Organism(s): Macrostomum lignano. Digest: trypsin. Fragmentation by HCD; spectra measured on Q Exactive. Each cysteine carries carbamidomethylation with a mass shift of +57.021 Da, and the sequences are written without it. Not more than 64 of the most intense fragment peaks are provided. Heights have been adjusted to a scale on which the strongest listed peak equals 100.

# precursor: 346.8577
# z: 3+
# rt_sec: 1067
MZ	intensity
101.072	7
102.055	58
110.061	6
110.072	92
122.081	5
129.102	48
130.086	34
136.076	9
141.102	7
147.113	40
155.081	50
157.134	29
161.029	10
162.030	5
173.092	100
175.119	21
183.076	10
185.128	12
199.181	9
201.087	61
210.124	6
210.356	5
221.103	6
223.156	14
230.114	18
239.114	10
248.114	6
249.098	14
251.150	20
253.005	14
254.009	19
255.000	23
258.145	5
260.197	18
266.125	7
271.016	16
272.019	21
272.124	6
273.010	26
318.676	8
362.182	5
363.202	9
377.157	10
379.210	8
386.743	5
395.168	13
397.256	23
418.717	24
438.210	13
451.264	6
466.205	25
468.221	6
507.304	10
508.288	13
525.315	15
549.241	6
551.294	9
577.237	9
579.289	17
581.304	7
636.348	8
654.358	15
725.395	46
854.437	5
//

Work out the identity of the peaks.
147.113: y(1) +K, 260.197: y(2) +I, 397.256: y(3) +H, 525.315: y(4) +Q, 654.358: y(5) +E, 725.395: y(6) +A, 363.202: y(6)++, 854.437: y(7) +E, 185.128: b(2) +IA, 129.102: y(1)-H2O, 130.086: y(1)-NH3, 507.304: y(4)-H2O, 508.288: y(4)-NH3, 636.348: y(5)-H2O, 318.676: y(5)-H2O++, 418.717: y(7)-H2O++, 157.134: a(2), 272.124: internal-AEA, 377.157: internal-EQH-H2O, 379.210: internal-QHI, 395.168: internal-EQH, 466.205: internal-AEQH, 101.072: imm. Q, 102.055: imm. E, 110.072: imm. H

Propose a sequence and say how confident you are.
IAEAEQHIK
Confidence: 99%